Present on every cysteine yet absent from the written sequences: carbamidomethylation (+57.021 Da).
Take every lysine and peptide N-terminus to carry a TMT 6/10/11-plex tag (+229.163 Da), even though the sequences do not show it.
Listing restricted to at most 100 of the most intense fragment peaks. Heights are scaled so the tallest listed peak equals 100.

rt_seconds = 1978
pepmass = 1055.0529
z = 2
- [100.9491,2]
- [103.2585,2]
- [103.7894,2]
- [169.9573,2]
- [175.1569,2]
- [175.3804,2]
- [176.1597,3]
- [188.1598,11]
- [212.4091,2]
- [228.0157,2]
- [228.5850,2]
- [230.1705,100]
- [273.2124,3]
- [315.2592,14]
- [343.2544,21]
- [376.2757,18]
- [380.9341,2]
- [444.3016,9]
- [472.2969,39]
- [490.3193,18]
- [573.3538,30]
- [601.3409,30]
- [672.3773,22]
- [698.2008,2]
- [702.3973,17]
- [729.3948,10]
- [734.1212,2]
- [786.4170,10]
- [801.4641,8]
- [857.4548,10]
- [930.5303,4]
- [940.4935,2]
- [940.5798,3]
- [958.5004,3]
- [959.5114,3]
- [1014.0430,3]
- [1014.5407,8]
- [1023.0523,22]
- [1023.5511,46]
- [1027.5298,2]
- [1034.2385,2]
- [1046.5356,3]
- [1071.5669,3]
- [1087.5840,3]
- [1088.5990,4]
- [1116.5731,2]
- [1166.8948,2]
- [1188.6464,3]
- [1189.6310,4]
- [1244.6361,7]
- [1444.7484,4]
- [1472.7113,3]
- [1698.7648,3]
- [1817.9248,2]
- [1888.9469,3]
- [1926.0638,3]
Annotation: 376.2757 y1 +K, 490.3193 y2 +N, 343.2544 b1 +L, 472.2969 b2 +E, 601.3409 b3 +E, 672.3773 b4 +A, 729.3948 b5 +G, 786.4170 b6 +G, 857.4548 b7 +A, 958.5004 b8 +T, 1116.5731 b10 +SA, 1244.6361 b11 +Q, 573.3538 y3-64, 702.3973 y4-64, 801.4641 y5-64, 1188.6464 y9-64, 940.4935 b8-18, 1027.5298 b9-18, 315.2592 a1, 444.3016 a2, 1023.0523 p-64^2, 1046.5356 p-17^2, 230.1705 cleaved tag, 1023.5511 p-64^2 M+1
Matches:
1. LEEAGGATSAQVEM(+15.99)NK (0.99)
Modifications: oxidation on M14
Formula: C82[13C]8H151N21[15N]2O32S
Calculated monoisotopic mass: 2108.0825 Da
Precursor mass error: +4.1 ppm
Bond coverage: 12 of 15
Organism: Mus musculus
Order not shown by the fragments: S9-A10, V12-M14

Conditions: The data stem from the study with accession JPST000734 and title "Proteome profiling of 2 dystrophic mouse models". Sample species: Mus musculus. Experimental condition: strain: C57BL/6 background; material: tibialis anterior muscle; health: mixed: healthy and Duchenne muscular dystrophy models; time: 80 weeks of age; multiplexed genotypes: wild type, mdx, mdx52 (3 mice each); fraction: IEF fraction 32. enzyme=trypsin. Spectra were acquired by HCD fragmentation; the instrument was Q Exactive.